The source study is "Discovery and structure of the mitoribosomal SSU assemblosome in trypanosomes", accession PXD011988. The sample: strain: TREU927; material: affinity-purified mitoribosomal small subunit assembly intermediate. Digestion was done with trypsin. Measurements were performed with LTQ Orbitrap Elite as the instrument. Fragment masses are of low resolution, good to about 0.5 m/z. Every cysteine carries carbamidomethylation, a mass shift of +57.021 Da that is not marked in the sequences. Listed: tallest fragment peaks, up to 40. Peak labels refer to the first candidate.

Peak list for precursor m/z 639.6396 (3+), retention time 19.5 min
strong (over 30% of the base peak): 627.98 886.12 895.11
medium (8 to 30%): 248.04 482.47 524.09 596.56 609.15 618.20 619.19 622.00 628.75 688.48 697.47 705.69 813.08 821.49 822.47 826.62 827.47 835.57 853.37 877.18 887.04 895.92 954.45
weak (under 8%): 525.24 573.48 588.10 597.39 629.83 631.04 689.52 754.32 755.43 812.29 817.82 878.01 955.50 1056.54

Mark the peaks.
248.04 (y2 +TK), 524.09 (y4 +FE), 754.32 (y6 +DD), 853.37 (y7 +V), 954.45 (y8 +T), 596.56 (y10++ +HT), 821.49 (y14++), 895.11 (y15++ +F), 482.47 (b8++), 697.47 (b12++), 835.57 (b14++ +FE), 886.12 (b15++ +T), 812.29 (y14-H2O++), 573.48 (b10-H2O++), 688.48 (b12-H2O++), 877.18 (b15-H2O++ or b15-NH3++), 525.24 (y4 13C), 955.50 (y8 13C)

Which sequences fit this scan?
KFGYTQHTTVDDFETK, 99%

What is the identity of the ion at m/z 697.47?
What appears at m/z 697.47 is b12++, namely the first 12 residues (KFGYTQHTTVDD), charge 2+.

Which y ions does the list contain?
y2, y4, y6, y7, y8, y10, y14 and y15.